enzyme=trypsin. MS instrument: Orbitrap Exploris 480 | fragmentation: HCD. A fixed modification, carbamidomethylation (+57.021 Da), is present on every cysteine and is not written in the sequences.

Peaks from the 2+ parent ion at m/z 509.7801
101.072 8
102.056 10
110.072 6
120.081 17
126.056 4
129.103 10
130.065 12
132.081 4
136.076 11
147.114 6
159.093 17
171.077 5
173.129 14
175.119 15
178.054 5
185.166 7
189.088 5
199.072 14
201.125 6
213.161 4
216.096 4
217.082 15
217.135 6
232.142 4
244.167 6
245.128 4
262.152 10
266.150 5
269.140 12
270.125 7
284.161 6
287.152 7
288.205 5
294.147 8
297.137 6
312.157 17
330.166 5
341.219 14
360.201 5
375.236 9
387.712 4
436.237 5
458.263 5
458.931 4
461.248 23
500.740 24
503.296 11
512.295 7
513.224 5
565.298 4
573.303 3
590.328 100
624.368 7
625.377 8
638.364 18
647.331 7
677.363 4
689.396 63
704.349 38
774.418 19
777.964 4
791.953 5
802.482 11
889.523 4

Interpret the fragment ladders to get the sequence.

The 2+ precursor at m/z 509.7801 corresponds to a neutral mass of 1017.546 Da.

y-ion ladder, read starting at the C-terminus, from H2O plus a proton (19.018):
y1 175.119: +156.101 = R
y2 262.152: +87.033 = S
y3 375.236: +113.084 = L/I
y4 503.296: +128.060 = Q
y5 590.328: +87.032 = S
y6 689.396: +99.068 = V
y7 802.482: +113.086 = L/I
The whole peptide (MH+) lies 216.07 above the last y ion, matching a mass that would fit D + T, or E + S

b series from the N-terminal end, starting value H+ (1.007):
b2 217.082: +216.075 = a mass that would fit D + T, or E + S
b3 330.166: +113.084 = L/I

Putting the steps together: <gap 216.075>LVSQLSR. This is not a full sequence. L = Leu or Ile.

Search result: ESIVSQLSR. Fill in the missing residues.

ES weighs 216.075, for the gap of 216.075.
Whole peptide: calculated 1017.545 Da, measured 1017.546.

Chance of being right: 99%
Peak identities: 175.119 -> y1, 262.152 -> y2, 375.236 -> y3, 503.296 -> y4, 590.328 -> y5, 689.396 -> y6, 802.482 -> y7, 217.082 -> b2, 330.166 -> b3, 245.128 -> y2-NH3, 573.303 -> y5-NH3, 287.152 -> y5-NH3++, 199.072 -> b2-H2O, 312.157 -> b3-H2O, 102.056 -> a1, 189.088 -> a2, 173.129 -> int SI-CO, 185.166 -> int IV-CO, 201.125 -> int SI, 213.161 -> int IV, 216.096 -> int SQ, 101.072 -> immonium Q